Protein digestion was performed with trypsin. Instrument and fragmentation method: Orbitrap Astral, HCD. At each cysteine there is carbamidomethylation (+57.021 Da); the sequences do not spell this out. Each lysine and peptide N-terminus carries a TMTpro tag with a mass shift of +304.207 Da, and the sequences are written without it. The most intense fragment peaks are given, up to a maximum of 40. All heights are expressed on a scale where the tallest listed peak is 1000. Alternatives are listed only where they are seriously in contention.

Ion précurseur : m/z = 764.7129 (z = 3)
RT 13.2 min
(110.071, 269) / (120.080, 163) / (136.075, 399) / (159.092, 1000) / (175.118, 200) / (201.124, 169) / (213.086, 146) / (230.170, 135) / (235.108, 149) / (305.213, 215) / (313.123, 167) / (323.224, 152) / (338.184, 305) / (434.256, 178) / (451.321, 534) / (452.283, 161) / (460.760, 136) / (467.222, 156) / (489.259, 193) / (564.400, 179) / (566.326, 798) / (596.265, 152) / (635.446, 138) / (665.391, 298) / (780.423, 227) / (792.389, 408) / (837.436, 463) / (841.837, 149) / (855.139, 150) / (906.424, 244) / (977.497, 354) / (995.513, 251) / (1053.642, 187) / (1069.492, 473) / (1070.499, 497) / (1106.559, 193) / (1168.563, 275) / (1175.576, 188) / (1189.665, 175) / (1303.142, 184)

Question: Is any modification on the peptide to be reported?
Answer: No reportable modification.

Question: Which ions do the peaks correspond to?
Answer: 175.118: y1 +R; 338.184: y2 +Y; 467.222: y3 +E; 596.265: y4 +E; 792.389: y6 +PV; 906.424: y7 +N; 1069.492: y8 +Y; 1168.563: y9 +V; 452.283: b1 +F; 566.326: b2 +N; 665.391: b3 +V; 780.423: b4 +D; 837.436: b5 +G; 1106.559: b7-H2O; 201.124: int. TV; 120.080: imm F; 136.075: imm Y; 159.092: imm W; 305.213: intact tag; 1070.499: y8 M+1

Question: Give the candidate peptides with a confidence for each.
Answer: FNVDGWTVYNPVEEYR
How sure: 99%
Other possibilities: nothing close

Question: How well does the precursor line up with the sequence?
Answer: Calculated m/z: 764.7134; error: -0.6 ppm.